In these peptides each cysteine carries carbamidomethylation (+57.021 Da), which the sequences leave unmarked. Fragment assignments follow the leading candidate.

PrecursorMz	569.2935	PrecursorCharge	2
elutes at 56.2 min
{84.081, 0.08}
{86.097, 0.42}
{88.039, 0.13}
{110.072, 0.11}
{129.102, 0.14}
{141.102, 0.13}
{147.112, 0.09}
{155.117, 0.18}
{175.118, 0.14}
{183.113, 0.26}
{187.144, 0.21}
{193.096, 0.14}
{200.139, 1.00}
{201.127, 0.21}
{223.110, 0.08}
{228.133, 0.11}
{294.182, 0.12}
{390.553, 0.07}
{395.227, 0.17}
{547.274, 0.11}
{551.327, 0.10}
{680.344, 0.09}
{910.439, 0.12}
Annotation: 147.11 -> y1+ | 294.18 -> y2+ | 395.23 -> y3+ | 551.33 -> y5+ | 910.44 -> y8+ | 228.13 -> b2+ | 129.10 -> y1-H2O+ | 200.14 -> a2+ | 84.08 -> immonium K-NH3 | 86.10 -> immonium L/I
ID: NITEEGVTFK
Chance of being right: 0.99
Competing matches: nothing close
Mods: none | Mass error: +1.0 ppm | Explained intensity: 56% | Protein's organism: Streptococcus pneumoniae | Precursor neutral mass: 1136.572 Da | Order taken from the database: N1-I2, T3-E5, G6-V7

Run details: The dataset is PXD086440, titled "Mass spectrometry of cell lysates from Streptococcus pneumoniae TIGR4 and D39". The study covers Streptococcus pneumoniae TIGR4 and Streptococcus pneumoniae D39. The protease here was trypsin. The instrument was Q Exactive HF.